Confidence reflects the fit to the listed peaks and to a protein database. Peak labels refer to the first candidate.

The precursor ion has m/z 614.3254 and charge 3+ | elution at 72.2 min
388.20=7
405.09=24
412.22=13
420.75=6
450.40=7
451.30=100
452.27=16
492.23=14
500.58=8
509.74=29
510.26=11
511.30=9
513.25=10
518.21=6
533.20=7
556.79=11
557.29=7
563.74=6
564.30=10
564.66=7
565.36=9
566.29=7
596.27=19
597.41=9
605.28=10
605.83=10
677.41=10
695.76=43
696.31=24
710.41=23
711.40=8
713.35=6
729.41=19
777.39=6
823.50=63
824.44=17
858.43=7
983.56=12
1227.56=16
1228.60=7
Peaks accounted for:
451.30: y(1) +K[TMTpro]
729.41: y(3) +DY
858.43: y(4) +E
509.74: y(5)^2 +C[Carbamidomethyl]
710.41: b(3) +[TMTpro]-EYL
823.50: b(4) +I
412.22: b(4)^2
983.56: b(5) +C[Carbamidomethyl]
492.23: b(5)^2
556.79: b(6)^2 +E
1227.56: b(7) +D
695.76: b(8)^2 +Y
420.75: y(4)-H2O^2
605.28: b(7)-H2O^2
452.27: y(1) iso1
824.44: b(4) iso1
1228.60: b(7) iso1
Putative IDs:
1. [TMTpro]-EYLIC[Carbamidomethyl]EDYK[TMTpro] (confidence 99%)
PTMs: a TMTpro tag on the N-terminus, carbamidomethylation on C5 and a TMTpro tag on K9
Formula: C71[13C]14H131N13[15N]4O25S
Monoisotopic mass: 1839.9574 Da
Error: -1.6 ppm
Explained intensity: 64%
Bond coverage: 6 of 8
Protein: Mitotic checkpoint serine/threonine-protein kinase BUB1 beta (BUB1B, O60566)
Protein positions: 771-779
Species: Homo sapiens
Observed mass: 1839.954 Da
Order taken from the database: E1-L3

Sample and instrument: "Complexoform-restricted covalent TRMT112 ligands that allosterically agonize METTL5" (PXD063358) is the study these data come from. The sample was sourced from Homo sapiens. Conditions of this sample: strain: Ramos; material: cells; extract: streptavidin enrichment of probe-labelled proteins (protein-directed ABPP); method: TMT multiplex, MS3, Orbitrap; multiplexed conditions: DMSO or competitors FWG-1A, FWG-1B, FWG-2A, FWG-2B (50 µM, 3 h) followed by alkyne probes FWG-3A, FWG-3B, FWG-4A, FWG-4B (10 µM, 1 h); fraction: 06. Cleaved with trypsin. Acquired with CID fragmentation. MS2 resolution: low (0.5 m/z tolerance).